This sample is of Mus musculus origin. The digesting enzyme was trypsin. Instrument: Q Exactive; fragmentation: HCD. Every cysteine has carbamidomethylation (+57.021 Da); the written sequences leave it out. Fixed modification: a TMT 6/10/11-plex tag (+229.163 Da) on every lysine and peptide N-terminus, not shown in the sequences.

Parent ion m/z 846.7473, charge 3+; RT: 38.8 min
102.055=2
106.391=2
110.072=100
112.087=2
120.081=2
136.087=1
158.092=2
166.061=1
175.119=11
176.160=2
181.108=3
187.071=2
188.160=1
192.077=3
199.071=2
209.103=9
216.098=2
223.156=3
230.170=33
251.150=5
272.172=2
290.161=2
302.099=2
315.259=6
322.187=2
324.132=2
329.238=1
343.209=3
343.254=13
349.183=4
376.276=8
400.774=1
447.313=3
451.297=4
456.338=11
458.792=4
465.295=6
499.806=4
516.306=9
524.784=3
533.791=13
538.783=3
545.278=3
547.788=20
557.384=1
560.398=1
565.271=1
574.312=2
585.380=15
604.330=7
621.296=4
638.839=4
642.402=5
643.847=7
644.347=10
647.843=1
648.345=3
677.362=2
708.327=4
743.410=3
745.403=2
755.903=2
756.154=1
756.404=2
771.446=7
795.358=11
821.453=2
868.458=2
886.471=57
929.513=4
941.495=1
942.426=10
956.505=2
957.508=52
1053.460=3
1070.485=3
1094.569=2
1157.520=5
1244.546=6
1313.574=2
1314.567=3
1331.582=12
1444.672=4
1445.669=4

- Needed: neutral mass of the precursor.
  Neutral mass: 2537.220 Da; formula: (m/z − 1.00728) × 3.

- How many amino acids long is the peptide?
  Peptide length = 22 residues.

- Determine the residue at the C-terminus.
  R (arginine).

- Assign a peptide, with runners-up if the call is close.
    LLEGEDAHLSSSQFSSGSQSSR	99%

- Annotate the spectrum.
  102.055: Imm-E | 110.072: Imm-H | 112.087: Imm-R-NH3 | 120.081: Imm-F | 158.092: y(1)-NH3 | 175.119: y(1) | 181.108: AH-CO internal | 187.071: EG internal | 209.103: AH internal | 216.098: SQ internal | 223.156: HL-CO internal | 230.170: intact tag | 251.150: HL internal | 302.099: GED internal | 315.259: a(1) | 322.187: AHL internal | 324.132: DAH internal | 343.254: b(1) | 349.183: y(3) | 456.338: b(2) | 538.783: b(8)-H2O²⁺ | 547.788: b(8)²⁺ | 557.384: a(3) | 585.380: b(3) | 604.330: b(9)²⁺ | 621.296: y(6) | 638.839: b(10)-H2O²⁺ | 642.402: b(4) | 647.843: b(10)²⁺ | 708.327: y(7) | 771.446: b(5) | 795.358: y(8) | 868.458: b(6)-H2O | 886.471: b(6) | 929.513: a(7) | 942.426: y(9) | 957.508: b(7) | 1053.460: y(10)-NH3 | 1070.485: y(10) | 1094.569: b(8) | 1157.520: y(11) | 1244.546: y(12) | 1313.574: y(13)-H2O | 1314.567: y(13)-NH3 | 1331.582: y(13) | 1444.672: y(14) | 1445.669: y(14)+i

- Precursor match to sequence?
  A theoretical m/z of 846.7472 puts the error at +0.2 ppm.